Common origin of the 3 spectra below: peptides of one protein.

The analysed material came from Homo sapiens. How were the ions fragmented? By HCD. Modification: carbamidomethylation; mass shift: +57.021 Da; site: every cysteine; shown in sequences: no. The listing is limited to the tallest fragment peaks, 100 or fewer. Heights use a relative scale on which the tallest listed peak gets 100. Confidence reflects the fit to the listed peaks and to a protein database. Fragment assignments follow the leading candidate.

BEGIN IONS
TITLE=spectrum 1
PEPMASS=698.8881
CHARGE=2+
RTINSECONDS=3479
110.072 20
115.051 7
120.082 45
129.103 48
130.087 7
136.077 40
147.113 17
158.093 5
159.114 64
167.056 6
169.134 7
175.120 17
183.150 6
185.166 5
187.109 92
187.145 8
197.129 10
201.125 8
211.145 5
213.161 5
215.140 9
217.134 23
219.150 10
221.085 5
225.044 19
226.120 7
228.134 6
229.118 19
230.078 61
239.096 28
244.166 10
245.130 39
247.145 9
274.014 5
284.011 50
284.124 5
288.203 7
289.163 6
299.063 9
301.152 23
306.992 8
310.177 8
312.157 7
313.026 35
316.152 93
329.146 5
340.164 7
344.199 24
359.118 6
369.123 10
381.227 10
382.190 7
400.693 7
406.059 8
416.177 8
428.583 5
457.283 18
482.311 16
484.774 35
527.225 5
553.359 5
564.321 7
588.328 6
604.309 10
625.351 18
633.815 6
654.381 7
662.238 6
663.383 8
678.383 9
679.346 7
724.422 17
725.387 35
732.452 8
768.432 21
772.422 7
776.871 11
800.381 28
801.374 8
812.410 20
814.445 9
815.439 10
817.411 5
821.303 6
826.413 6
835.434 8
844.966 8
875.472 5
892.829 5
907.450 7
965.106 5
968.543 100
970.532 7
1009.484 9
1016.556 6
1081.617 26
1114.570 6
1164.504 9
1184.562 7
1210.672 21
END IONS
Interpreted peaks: y1 = 147.11, y2 = 244.17, y3 = 381.23, y5 = 625.35, y6 = 724.42, y8 = 968.54, y8²⁺ = 484.77, y9 = 1081.62, y10 = 1210.67, b2 = 187.11, b3 = 316.15, b7 = 772.42, b9 = 1016.56, y1-H2O = 129.10, y1-NH3 = 130.09, a2 = 159.11, internal-PFV = 344.20, internal-LMH = 382.19, internal-LPFV = 457.28, internal-PFVLMH = 725.39, H immonium = 110.07, F immonium = 120.08
Potential peptides: {"SVELPFVLMHPK": "99%"}

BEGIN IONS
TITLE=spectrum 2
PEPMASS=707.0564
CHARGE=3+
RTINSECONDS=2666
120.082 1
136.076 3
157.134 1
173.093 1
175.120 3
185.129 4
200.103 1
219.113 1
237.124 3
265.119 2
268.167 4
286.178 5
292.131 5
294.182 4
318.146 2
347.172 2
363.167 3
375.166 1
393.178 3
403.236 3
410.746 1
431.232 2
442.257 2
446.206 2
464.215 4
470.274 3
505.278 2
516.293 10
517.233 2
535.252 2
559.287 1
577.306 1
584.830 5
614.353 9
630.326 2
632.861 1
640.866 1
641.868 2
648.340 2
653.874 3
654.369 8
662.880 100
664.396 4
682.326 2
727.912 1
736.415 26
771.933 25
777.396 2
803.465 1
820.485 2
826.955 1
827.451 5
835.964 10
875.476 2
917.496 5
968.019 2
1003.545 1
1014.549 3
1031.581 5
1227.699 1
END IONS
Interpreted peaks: y1 = 175.12, y4 = 470.27, y7 = 820.49, y7²⁺ = 410.75, y9 = 1031.58, y9²⁺ = 516.29, y11 = 1227.70, y11²⁺ = 614.35, y12²⁺ = 662.88, y13²⁺ = 736.42, y14²⁺ = 771.93, y15²⁺ = 835.96, y16²⁺ = 917.50, y17²⁺ = 968.02, y18²⁺ = 1003.55, b2 = 185.13, b3 = 286.18, b5 = 577.31, b6 = 648.34, y9-NH3 = 1014.55, y12-H2O²⁺ = 653.87, y12-NH3²⁺ = 654.37, y15-H2O²⁺ = 826.96, y15-NH3²⁺ = 827.45, b3-H2O = 268.17, b4-H2O = 431.23, b5-H2O = 559.29, b6-H2O = 630.33, b7-H2O = 777.40, a2 = 157.13, internal-AT = 173.09, internal-QA = 200.10, internal-AF = 219.11, internal-TY-CO = 237.12, internal-TY = 265.12, internal-YQ = 292.13, internal-PPV = 294.18, internal-QAF = 347.17, internal-YQA = 363.17, internal-TYQ-H2O = 375.17, internal-TYQ = 393.18, internal-ATYQ = 464.22, internal-PPVPN = 505.28, F immonium = 120.08, Y immonium = 136.08
Potential peptides: {"IATYQAFPPVPNPPRPPTR": "99%"}

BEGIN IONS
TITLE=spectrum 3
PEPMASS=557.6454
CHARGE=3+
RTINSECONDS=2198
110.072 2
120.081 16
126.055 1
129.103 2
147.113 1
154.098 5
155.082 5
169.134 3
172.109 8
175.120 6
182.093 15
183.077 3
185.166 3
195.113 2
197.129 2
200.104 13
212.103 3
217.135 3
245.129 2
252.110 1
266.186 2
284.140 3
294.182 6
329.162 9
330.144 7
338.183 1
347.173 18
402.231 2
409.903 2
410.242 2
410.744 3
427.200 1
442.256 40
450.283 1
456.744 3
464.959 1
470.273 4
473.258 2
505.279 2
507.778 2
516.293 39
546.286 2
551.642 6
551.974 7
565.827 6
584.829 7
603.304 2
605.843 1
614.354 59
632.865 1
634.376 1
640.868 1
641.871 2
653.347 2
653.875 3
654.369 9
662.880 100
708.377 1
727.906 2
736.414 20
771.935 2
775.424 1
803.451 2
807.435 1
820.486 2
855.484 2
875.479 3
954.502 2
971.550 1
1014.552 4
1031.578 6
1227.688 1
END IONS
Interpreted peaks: y1 = 175.12, y4 = 470.27, y7 = 820.49, y7²⁺ = 410.74, y9 = 1031.58, y9²⁺ = 516.29, y10²⁺ = 565.83, y11²⁺ = 614.35, y12²⁺ = 662.88, y12³⁺ = 442.26, y13²⁺ = 736.41, y14²⁺ = 771.94, b2 = 200.10, b3 = 347.17, y7-NH3 = 803.45, y7-NH3²⁺ = 402.23, y9-NH3 = 1014.55, y9-NH3²⁺ = 507.78, y11-NH3²⁺ = 605.84, y12-H2O²⁺ = 653.88, y12-NH3²⁺ = 654.37, y13-NH3²⁺ = 727.91, b2-H2O = 182.09, b2-NH3 = 183.08, b3-H2O = 329.16, b3-NH3 = 330.14, b4-NH3 = 427.20, a2 = 172.11, precursor-H2O³⁺ = 551.64, precursor-NH3³⁺ = 551.97, internal-PV-CO = 169.13, internal-PP = 195.11, internal-PV = 197.13, internal-PN = 212.10, internal-FP-CO = 217.14, internal-FP = 245.13, internal-PPV = 294.18, internal-PPVPN = 505.28, F immonium = 120.08
Potential peptides: {"QAFPPVPNPPRPPTR": "99%"}

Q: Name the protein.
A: Beta-arrestin-2 (ARRB2, P32121).

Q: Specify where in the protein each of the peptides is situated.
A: IATYQAFPPVPNPPRPPTR (82-100), QAFPPVPNPPRPPTR (86-100), SVELPFVLMHPK (337-348).

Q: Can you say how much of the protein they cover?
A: In residues: 31 of 409, or 8%.